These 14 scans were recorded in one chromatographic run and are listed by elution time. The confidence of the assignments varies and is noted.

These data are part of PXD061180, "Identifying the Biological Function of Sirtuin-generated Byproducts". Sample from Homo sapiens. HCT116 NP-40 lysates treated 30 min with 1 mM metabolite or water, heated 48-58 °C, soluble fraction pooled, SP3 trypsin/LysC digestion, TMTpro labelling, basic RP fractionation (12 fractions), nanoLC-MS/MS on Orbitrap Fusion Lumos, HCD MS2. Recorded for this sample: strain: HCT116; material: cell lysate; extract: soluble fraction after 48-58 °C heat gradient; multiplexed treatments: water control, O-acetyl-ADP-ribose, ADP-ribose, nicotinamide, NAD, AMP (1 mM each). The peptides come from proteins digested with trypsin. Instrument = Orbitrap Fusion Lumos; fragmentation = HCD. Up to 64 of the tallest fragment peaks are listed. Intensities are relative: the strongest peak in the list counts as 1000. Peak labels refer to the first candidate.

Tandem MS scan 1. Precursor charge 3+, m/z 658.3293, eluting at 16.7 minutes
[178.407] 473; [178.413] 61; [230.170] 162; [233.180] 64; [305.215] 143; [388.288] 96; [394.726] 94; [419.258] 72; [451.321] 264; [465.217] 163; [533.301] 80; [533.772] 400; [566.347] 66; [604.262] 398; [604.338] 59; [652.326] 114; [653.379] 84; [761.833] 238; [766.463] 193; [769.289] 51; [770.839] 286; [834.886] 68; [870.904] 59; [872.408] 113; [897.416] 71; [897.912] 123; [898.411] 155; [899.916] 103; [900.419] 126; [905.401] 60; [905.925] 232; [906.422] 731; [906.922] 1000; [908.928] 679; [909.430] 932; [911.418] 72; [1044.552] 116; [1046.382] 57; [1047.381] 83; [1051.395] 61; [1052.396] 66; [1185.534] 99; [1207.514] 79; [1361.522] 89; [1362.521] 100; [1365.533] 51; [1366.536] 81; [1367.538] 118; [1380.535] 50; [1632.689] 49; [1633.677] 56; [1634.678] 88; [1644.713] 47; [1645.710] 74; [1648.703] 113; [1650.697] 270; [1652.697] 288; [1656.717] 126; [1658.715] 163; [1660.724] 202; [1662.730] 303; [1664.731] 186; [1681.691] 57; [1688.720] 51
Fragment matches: y1 +K(tmtpro) = 451.321, y2 +D = 566.347, y3 +S = 653.379, y4 +L = 766.463, y6 +YD = 1044.552, b1 +(tmtpro)-N = 419.258, b2 +N = 533.301, b3 +A = 604.338, b8 = 1207.514, b6-H2O = 911.418, p-H2O+++ = 652.326, tag ion = 305.215
Assignment: (tmtpro)-NNASTDYDLSDK(tmtpro), carrying a sodium ion in place of a proton (+21.982 Da) at an undetermined site
Confidence: 0.40

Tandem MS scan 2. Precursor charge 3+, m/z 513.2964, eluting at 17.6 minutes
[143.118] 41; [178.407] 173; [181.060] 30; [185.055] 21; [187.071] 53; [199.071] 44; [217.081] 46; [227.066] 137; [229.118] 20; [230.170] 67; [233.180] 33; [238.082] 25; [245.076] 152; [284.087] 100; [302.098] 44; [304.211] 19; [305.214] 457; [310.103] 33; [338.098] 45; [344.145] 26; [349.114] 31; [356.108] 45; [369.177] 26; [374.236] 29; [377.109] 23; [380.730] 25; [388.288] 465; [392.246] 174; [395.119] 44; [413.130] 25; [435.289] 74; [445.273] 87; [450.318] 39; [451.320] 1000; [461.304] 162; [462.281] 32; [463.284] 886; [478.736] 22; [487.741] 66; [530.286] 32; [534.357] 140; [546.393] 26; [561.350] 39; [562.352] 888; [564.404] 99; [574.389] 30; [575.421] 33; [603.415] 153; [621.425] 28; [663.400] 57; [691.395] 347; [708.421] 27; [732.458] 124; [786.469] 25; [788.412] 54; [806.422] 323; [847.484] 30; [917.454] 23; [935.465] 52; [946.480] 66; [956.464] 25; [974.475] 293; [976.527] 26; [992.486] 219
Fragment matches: -
Assignment: no reliable match

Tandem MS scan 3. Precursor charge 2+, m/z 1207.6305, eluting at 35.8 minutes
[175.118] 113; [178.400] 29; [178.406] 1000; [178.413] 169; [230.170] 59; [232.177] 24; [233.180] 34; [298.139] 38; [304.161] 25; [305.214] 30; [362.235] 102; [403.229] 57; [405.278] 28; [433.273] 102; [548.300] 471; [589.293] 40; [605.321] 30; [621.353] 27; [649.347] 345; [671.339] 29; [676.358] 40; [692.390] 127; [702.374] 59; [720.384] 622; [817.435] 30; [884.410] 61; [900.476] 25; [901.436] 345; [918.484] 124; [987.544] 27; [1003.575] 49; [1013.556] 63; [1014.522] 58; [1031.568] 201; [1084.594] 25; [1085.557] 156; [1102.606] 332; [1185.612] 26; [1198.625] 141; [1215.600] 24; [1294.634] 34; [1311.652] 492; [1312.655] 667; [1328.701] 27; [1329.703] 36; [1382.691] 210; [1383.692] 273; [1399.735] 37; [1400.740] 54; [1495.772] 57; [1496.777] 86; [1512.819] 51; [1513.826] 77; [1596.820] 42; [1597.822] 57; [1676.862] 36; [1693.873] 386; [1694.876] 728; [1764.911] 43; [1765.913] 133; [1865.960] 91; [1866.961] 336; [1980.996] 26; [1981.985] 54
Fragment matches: y1 +R = 175.118, y2 +E = 304.161, y3 +V = 403.229, y5 +GE = 589.293, y8 +PSQ = 901.436, y9 +L = 1014.522, y10 +A = 1085.557, y12 +PE = 1311.652, y13 +A = 1382.691, y14 +L = 1495.772, y15 +T = 1596.820, y16 +P = 1693.873, y17 +A = 1764.911, y18 +T = 1865.960, y19 +D = 1980.996, b1 +(tmtpro)-G = 362.235, b2 +A = 433.273, b3 +D = 548.300, b4 +T = 649.347, b5 +A = 720.384, b6 +P = 817.435, b7 +T = 918.484, b8 +L = 1031.568, b9 +A = 1102.606, b11 +PE = 1328.701, b12 +A = 1399.735, b13 +L = 1512.819, y8-NH3 = 884.410, y12-NH3 = 1294.634, b5-H2O = 702.374, b7-H2O = 900.476, b8-H2O = 1013.556, b9-H2O = 1084.594, a2 = 405.278, a4 = 621.353, a5 = 692.390, a8 = 1003.575, p-NH3++ = 1198.625, int APE = 298.139, tag ion = 305.214, y12 iso1 = 1312.655, b11 iso1 = 1329.703, y13 iso1 = 1383.692, b12 iso1 = 1400.740, y14 iso1 = 1496.777, b13 iso1 = 1513.826, y15 iso1 = 1597.822, y16 iso1 = 1694.876, y17 iso1 = 1765.913, y18 iso1 = 1866.961, y19 iso1 = 1981.985
Assignment: (tmtpro)-GADTAPTLAPEALPSQGEVER selected as M+1
Confidence: 0.99
Modified residues: a TMTpro tag on the N-terminus
Intensity explained: 84%
Species: Homo sapiens
Order not fixed by the main ion series: P10-E11, P14-Q16, G17-E18

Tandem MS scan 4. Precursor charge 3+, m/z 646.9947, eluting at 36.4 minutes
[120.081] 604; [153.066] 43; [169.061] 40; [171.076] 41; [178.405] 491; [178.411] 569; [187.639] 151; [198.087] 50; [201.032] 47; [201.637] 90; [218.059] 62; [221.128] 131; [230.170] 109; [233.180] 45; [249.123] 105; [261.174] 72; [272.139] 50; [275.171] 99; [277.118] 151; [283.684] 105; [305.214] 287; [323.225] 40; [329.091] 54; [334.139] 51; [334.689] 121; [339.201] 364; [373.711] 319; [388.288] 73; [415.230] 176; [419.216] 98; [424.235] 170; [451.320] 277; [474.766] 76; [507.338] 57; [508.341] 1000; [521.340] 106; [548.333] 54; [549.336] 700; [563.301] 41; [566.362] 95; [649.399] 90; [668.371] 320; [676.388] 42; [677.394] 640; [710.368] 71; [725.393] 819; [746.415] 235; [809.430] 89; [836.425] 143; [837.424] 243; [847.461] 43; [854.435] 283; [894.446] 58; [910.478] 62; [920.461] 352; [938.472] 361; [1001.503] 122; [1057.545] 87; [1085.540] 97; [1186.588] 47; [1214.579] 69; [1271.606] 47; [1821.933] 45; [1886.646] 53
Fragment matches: y1 +K(tmtpro) = 451.320, y2 +G = 508.341, y3 +C(cam) = 668.371, y3++ = 334.689, y4 +G = 725.393, y5 +E = 854.435, y6 +F = 1001.503, b2 +(tmtpro)-PF = 549.336, b3 +Q = 677.394, b4 +C(cam) = 837.424, b5 +T = 938.472, b6 +F = 1085.540, b7 +E = 1214.579, b8 +G = 1271.606, y5-H2O = 836.425, b5-H2O = 920.461, a2 = 521.340, a3 = 649.399, a4 = 809.430, a5 = 910.478, a6 = 1057.545, a7 = 1186.588, int GC(cam) = 218.059, int TF-CO = 221.128, int TF = 249.123, int FE = 277.118, int FEG = 334.139, immonium F = 120.081, tag ion = 305.214
Assignment: (tmtpro)-PFQC(cam)TFEGC(cam)GK(tmtpro)
Confidence: 0.99
Modified residues: a TMTpro tag on the N-terminus, carbamidomethylation on C4, carbamidomethylation on C9 and a TMTpro tag on K11
Intensity explained: 64%
Order not fixed by the main ion series: P1-F2

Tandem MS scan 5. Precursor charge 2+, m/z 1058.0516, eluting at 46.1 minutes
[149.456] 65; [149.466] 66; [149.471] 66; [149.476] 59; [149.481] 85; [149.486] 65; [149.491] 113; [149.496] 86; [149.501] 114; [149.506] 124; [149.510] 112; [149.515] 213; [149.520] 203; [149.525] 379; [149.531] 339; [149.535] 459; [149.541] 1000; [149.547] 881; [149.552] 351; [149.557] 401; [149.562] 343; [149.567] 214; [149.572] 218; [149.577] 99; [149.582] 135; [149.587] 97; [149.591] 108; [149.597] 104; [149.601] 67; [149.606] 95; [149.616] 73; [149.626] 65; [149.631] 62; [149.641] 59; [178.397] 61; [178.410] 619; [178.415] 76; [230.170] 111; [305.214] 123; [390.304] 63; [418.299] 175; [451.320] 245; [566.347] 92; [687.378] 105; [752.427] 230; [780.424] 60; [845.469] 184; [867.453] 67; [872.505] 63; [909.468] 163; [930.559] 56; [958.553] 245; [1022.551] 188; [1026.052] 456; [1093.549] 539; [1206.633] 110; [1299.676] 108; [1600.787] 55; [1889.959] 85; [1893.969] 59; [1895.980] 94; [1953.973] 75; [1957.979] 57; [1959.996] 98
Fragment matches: y1 +K(tmtpro) = 451.320, y2 +D = 566.347, y3 +W = 752.427, y4 +D = 867.453, y6 +PE = 1093.549, y7 +L = 1206.633, b1 +(tmtpro)-L = 418.299, b4 +M(ox)SQ = 780.424, b5 +E = 909.468, b6 +L = 1022.551, b5-CH4SO = 845.469, b6-CH4SO = 958.553, b9-CH4SO = 1299.676, b11-CH4SO = 1600.787, a1 = 390.304, p-CH4SO++ = 1026.052, tag ion = 305.214
Assignment: (tmtpro)-LM(ox)SQELPEDWDK(tmtpro)
Confidence: 0.99
Modified residues: a TMTpro tag on the N-terminus, oxidation on M2 and a TMTpro tag on K12
Intensity explained: 27%
Species: Homo sapiens
Order not fixed by the main ion series: M2-Q4, P7-E8

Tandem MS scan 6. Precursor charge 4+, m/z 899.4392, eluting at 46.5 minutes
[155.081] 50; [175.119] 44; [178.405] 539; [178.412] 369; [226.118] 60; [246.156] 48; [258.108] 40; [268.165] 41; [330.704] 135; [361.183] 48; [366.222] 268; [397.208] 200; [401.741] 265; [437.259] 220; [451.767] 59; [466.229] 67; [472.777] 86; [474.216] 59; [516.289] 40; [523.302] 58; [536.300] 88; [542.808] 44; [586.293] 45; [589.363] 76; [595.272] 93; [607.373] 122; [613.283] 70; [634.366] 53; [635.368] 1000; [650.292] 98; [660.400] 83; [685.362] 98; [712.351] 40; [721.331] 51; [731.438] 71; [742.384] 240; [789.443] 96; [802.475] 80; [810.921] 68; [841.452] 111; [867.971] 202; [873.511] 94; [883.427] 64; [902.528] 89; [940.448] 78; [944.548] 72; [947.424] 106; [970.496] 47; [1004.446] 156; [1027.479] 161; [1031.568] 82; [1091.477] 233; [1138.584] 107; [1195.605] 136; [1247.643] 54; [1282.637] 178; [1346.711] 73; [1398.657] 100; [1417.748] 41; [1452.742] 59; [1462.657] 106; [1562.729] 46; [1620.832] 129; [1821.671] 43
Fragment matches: y1 +R = 175.119, y2 +A = 246.156, y6 = 650.292, y7 +A = 721.331, y9 +PE = 947.424, y9++ = 474.216, y10 +G = 1004.446, y11 +S = 1091.477, y16 = 1462.657, b3 +(tmtpro)-SSG = 536.300, b4 +V = 635.368, b6 +PG = 789.443, b7 +L = 902.528, b8 +E = 1031.568, b10 +SE = 1247.643, b11 +V = 1346.711, b12 +A = 1417.748, y6-CH4SO = 586.293, y9-CH4SO = 883.427, y10-CH4SO = 940.448, y11-CH4SO = 1027.479, y16-CH4SO = 1398.657, a4 = 607.373, int EAG = 258.108, int PGL = 268.165, int PGLE = 397.208, int PGLESE = 613.283
Assignment: (tmtpro)-SSGVPGLESEVAGAQETEVGGSGISGPEAGM(ox)AEAR selected as M+1
Confidence: 0.90
Modified residues: a TMTpro tag on the N-terminus and oxidation on M31
Intensity explained: 43%
Species: Homo sapiens
Order not fixed by the main ion series: S1-G3, P5-G6, S9-E10, G13-V19, G20-I24, P27-E28, G30-E33

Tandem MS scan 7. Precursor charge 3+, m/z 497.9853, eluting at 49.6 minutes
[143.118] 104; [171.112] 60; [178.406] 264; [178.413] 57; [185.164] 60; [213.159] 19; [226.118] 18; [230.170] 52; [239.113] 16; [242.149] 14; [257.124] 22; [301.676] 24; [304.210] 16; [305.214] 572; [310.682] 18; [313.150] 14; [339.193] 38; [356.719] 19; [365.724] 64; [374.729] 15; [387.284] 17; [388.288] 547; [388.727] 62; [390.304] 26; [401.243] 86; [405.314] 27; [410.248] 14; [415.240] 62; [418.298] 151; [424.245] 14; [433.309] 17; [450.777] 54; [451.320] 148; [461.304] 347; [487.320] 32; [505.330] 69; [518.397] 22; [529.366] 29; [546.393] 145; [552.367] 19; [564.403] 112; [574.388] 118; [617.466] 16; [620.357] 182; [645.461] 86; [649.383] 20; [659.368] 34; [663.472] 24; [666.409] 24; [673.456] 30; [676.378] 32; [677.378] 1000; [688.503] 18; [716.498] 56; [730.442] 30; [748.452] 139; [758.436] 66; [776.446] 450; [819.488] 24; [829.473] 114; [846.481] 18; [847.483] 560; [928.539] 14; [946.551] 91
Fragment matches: -
Assignment: none found

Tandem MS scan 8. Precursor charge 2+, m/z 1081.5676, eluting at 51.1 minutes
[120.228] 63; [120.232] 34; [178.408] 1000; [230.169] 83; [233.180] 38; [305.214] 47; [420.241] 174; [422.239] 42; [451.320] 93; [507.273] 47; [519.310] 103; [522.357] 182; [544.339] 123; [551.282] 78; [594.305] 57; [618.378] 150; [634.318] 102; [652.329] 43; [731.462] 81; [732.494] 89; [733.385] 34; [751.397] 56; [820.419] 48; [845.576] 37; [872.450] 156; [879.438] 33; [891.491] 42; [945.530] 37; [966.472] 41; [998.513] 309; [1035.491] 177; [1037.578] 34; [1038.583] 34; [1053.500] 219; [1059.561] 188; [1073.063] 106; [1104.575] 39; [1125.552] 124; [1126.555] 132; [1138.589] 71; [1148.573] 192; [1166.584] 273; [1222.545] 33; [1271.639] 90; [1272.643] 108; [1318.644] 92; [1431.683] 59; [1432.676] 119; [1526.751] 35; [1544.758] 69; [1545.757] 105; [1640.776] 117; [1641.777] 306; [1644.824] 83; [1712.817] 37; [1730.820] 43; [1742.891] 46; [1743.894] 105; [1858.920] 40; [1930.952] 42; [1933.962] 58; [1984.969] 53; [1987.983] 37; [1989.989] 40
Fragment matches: y1 +K(tmtpro) = 451.320, y2 +A = 522.357, y7 = 1059.561, y9 +PD = 1271.639, y10 +C(cam) = 1431.683, y11 +I = 1544.758, y13 +VV = 1742.891, b1 +(tmtpro)-D = 420.241, b2 +V = 519.310, b3 +V = 618.378, b4 +I = 731.462, b5 +C(cam) = 891.491, b12 = 1640.776, y11-H2O = 1526.751, p-NH3++ = 1073.063, tag ion = 305.214, y9 iso1 = 1272.643, y11 iso1 = 1545.757
Assignment: (tmtpro)-DVVIC(cam)PDASLEDAK(tmtpro) and a sodium ion in place of a proton (+21.982 Da), position not fixed by the fragments
Confidence: 0.90
Species: Homo sapiens

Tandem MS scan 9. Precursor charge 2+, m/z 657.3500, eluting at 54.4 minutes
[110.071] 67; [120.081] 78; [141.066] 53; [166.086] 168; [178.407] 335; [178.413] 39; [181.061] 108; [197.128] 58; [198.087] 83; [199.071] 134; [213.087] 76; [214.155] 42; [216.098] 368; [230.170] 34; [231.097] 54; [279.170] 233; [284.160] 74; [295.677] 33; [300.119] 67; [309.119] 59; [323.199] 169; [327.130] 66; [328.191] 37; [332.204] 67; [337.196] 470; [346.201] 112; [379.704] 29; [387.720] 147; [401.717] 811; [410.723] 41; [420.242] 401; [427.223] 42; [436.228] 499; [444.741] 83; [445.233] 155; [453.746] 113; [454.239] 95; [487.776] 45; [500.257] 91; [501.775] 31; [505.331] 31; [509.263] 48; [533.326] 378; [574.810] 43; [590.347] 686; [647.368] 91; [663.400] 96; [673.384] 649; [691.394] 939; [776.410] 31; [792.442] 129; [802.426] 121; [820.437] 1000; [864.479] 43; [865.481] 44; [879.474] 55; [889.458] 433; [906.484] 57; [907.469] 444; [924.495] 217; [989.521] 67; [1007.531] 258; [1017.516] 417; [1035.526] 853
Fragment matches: y1 +F = 166.086, y2 +I = 279.170, b1 +(tmtpro)-D = 420.242, b2 +L = 533.326, b3 +G = 590.347, b4 +T = 691.394, b5 +E = 820.437, b6 +S = 907.469, b7 +Q = 1035.526, b4-H2O = 673.384, b5-H2O = 802.426, b6-H2O = 889.458, b7-H2O = 1017.516, a2 = 505.331, a4 = 663.400, a5 = 792.442, a6 = 879.474, a7 = 1007.531, int SQ-H2O = 198.087, int TE-H2O = 213.087, int SQ = 216.098, int TE = 231.097, immonium F = 120.081
Assignment: (tmtpro)-DLGTESQIF
Confidence: 0.99
Modified residues: a TMTpro tag on the N-terminus
Intensity explained: 62%
Species: Homo sapiens
Order not fixed by the main ion series: none

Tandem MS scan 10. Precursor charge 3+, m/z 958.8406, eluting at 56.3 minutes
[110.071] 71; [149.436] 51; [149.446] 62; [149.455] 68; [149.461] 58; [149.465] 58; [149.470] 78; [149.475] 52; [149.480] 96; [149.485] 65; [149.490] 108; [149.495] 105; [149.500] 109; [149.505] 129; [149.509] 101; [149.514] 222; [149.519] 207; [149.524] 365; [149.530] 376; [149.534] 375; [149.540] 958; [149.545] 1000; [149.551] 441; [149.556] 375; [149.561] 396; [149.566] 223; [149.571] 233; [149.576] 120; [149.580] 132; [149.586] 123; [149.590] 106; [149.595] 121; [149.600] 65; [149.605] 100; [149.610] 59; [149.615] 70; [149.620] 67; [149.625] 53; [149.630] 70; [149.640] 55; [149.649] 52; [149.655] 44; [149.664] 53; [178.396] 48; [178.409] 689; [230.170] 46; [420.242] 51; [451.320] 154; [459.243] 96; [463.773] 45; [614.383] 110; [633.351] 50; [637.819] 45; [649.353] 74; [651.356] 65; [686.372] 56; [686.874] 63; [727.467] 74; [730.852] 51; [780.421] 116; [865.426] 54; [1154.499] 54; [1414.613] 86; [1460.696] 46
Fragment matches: -
Assignment: no reliable match

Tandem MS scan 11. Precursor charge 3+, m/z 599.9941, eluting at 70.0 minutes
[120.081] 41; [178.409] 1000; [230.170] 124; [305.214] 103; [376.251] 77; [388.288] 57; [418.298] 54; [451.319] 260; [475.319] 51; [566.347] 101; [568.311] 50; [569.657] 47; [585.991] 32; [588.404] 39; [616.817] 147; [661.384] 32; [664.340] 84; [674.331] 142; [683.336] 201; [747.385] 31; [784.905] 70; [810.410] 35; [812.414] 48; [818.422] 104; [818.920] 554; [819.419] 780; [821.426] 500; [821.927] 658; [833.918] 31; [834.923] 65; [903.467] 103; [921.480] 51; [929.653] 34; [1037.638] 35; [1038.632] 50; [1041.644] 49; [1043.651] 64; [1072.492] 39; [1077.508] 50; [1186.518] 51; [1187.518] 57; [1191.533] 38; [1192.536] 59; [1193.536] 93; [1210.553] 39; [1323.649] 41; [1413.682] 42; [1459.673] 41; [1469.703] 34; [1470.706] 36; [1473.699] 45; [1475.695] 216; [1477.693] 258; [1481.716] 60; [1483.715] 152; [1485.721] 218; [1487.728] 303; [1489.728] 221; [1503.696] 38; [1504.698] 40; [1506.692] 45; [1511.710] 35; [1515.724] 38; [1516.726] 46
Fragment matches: y1 +K(tmtpro) = 451.319, y2 +D = 566.347, y5 +LSD(na) = 903.467, y7 +FC(cam) = 1210.553, y8 +L = 1323.649, b1 +(tmtpro)-A = 376.251, b2 +V = 475.319, b3 +L = 588.404, y7-NH3 = 1193.536, immonium F = 120.081, tag ion = 305.214
Assignment: (tmtpro)-AVLFC(cam)LSDDK(tmtpro) and a sodium ion in place of a proton (+21.982 Da), position not fixed by the fragments
Confidence: 0.40

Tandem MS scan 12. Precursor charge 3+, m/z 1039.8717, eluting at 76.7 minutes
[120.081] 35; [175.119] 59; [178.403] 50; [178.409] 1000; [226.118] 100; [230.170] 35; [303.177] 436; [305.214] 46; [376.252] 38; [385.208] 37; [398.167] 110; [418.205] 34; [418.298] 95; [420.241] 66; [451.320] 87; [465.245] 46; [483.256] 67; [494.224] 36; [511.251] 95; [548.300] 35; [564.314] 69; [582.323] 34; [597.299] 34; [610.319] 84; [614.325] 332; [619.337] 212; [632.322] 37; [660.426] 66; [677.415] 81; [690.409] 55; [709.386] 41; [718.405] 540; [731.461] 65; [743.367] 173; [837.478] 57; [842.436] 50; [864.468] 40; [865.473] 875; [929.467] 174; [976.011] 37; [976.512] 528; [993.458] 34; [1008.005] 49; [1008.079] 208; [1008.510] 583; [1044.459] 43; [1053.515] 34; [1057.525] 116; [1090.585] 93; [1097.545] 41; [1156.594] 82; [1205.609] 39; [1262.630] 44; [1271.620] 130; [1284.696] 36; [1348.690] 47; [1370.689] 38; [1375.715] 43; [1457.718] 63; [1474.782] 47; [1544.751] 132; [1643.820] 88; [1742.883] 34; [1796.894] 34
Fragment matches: y1 +R = 175.119, y2 +Q = 303.177, y3 +D = 418.205, y5 +PV = 614.325, y6 +E = 743.367, y7 +V = 842.436, y8 +S = 929.467, y9 +Q = 1057.525, y10 +V = 1156.594, y11 +D = 1271.620, y12 +V = 1370.689, y13 +S = 1457.718, y14 +S = 1544.751, y15 +V = 1643.820, y16 +V = 1742.883, b1 +(tmtpro)-D = 420.241, b2 +Q = 548.300, b3 +A = 619.337, b4 +V = 718.405, b5 +F = 865.473, b7 +PQ = 1090.585, b8 +N(deam) = 1205.609, b9 +G = 1262.630, b10 +L = 1375.715, b11 +V = 1474.782, y5-NH3 = 597.299, a4 = 690.409, a5 = 837.478, int PQ = 226.118, int N(deam)GLV = 385.208, int PQN(deam)G = 398.167, int PQN(deam)GL = 511.251, int PQN(deam)GLV = 610.319, immonium F = 120.081, tag ion = 305.214
Assignment: (tmtpro)-DQAVFPQN(deam)GLVVSSVDVQSVEPVDQR
Confidence: 0.99
Modified residues: a TMTpro tag on the N-terminus and deamidation on N8
Intensity explained: 56%
Species: Homo sapiens
Order not fixed by the main ion series: P6-Q7, P22-V23

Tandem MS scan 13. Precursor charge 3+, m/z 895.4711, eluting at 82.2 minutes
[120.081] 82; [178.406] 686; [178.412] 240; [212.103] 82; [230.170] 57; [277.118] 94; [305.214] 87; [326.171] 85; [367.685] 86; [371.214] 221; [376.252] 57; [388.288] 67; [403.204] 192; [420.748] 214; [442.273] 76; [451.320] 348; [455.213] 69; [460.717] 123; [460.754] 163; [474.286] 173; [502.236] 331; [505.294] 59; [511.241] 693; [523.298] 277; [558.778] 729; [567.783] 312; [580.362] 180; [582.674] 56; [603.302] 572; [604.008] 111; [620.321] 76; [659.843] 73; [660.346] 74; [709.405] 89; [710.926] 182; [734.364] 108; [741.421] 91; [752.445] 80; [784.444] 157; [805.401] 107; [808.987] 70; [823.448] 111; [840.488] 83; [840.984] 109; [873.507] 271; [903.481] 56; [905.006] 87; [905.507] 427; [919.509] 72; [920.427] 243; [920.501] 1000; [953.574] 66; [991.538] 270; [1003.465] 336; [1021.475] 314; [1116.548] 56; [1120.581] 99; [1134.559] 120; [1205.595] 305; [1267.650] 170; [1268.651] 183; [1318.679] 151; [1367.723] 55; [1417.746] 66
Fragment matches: y1 +K(tmtpro) = 451.320, y2 +E = 580.362, y3 +Q(deam) = 709.405, y4 +N = 823.448, y5 +P = 920.501, y5++ = 460.754, y6 +A = 991.538, y7 +E = 1120.581, y8 +F = 1267.650, b1 +(tmtpro)-A = 376.252, b2 +E = 505.294, b3 +D = 620.321, b4 +N = 734.364, b5 +A = 805.401, b6 +D = 920.427, b7 +T = 1021.475, b8 +L = 1134.559, b9 +A = 1205.595, b10 +L = 1318.679, b11 +V = 1417.746, y5-NH3 = 903.481, b7-H2O = 1003.465, b8-H2O = 1116.548, immonium F = 120.081, tag ion = 305.214, y8 iso1 = 1268.651
Assignment: (tmtpro)-AEDNADTLALVFEAPNQ(deam)EK(tmtpro)
Confidence: 0.98
Modified residues: a TMTpro tag on the N-terminus, deamidation on Q17 and a TMTpro tag on K19
Intensity explained: 39%
Species: Homo sapiens
Order not fixed by the main ion series: none

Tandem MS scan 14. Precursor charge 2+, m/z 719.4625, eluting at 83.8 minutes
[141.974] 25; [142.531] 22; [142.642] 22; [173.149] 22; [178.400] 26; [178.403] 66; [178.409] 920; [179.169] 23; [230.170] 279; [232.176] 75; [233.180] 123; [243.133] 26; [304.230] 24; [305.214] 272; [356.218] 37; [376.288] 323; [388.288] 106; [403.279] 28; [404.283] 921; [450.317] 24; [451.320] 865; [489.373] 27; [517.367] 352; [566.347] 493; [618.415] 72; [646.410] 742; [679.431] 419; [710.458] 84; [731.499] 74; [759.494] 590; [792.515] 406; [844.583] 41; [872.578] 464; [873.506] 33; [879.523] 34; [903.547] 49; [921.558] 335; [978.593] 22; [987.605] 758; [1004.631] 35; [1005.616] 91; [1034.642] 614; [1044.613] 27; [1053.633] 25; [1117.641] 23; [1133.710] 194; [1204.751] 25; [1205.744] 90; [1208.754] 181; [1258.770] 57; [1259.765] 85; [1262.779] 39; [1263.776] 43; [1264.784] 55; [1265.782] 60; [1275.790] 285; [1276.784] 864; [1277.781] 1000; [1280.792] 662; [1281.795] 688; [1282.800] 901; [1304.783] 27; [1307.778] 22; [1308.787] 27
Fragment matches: y1 +K(tmtpro) = 451.320, y2 +D = 566.347, y3 +L = 679.431, y4 +L = 792.515, y5 +E = 921.558, y6 +L = 1034.642, b1 +(tmtpro)-V = 404.283, b2 +L = 517.367, b3 +E = 646.410, b4 +L = 759.494, b5 +L = 872.578, b6 +D = 987.605, y5-H2O = 903.547, a1 = 376.288, a2 = 489.373, a3 = 618.415, a4 = 731.499, a5 = 844.583, p-H2O++ = 710.458, int LE = 243.133, int LEL = 356.218, tag ion = 305.214
Assignment: (tmtpro)-VLELLDK(tmtpro)
Confidence: 0.99
Modified residues: a TMTpro tag on the N-terminus and a TMTpro tag on K7
Intensity explained: 52%
Order not fixed by the main ion series: none